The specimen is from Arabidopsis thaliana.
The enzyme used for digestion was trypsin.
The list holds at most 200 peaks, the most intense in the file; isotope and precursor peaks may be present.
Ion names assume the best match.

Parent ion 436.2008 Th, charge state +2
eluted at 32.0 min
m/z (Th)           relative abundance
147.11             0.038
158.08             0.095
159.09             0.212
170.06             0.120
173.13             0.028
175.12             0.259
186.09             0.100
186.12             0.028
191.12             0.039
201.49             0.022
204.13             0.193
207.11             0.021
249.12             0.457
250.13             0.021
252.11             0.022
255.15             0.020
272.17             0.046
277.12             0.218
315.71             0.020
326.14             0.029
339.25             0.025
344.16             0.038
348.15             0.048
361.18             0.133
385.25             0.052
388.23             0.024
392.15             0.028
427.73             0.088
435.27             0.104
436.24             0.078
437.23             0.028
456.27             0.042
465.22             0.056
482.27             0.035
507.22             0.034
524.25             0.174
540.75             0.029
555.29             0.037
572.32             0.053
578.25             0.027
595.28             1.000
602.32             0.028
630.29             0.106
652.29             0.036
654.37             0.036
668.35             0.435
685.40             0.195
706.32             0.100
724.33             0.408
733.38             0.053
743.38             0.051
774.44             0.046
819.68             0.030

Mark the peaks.
| m/z | ion |
|---|---|
| 175.12 | y1 |
| 361.18 | y3 |
| 524.25 | y4 |
| 595.28 | y5 |
| 724.33 | y6 |
| 277.12 | b2 |
| 344.16 | y3-NH3 |
| 507.22 | y4-NH3 |
| 578.25 | y5-NH3 |
| 706.32 | y6-H2O |
| 249.12 | a2 |
| 250.13 | a2 iso1 |

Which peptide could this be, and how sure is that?
FEAYGER
Probability: 0.99

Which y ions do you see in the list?
y1, y3, y4, y5 and y6.